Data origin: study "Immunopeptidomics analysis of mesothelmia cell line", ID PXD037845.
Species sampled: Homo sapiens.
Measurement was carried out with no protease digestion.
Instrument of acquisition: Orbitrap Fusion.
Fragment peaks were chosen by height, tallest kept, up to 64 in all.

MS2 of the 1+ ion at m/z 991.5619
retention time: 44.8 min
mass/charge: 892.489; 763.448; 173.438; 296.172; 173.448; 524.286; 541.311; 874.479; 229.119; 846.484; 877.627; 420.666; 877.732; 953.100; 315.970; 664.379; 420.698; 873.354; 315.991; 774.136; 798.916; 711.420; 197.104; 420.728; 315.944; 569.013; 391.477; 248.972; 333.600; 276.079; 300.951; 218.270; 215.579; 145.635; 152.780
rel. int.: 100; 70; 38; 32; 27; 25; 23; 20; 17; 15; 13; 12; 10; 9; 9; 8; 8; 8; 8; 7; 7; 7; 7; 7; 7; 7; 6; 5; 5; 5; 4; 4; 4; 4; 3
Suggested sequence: VEVGRVAYV (confidence 99%)
PTMs: none
Elemental formula: C45H74N12O13
Monoisotopic mass: 990.5498 Da
Mass error: +4.8 ppm
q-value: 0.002
Species: Homo sapiens
Observed mass: 990.555 Da
Residues the ladder does not order: G4-R5, V6-A7
Assignments: 892.489 y8, 763.448 y7, 524.286 b5-NH3, 541.311 b5, 874.479 b8, 229.119 b2, 846.484 a8, 664.379 y6, 711.420 b7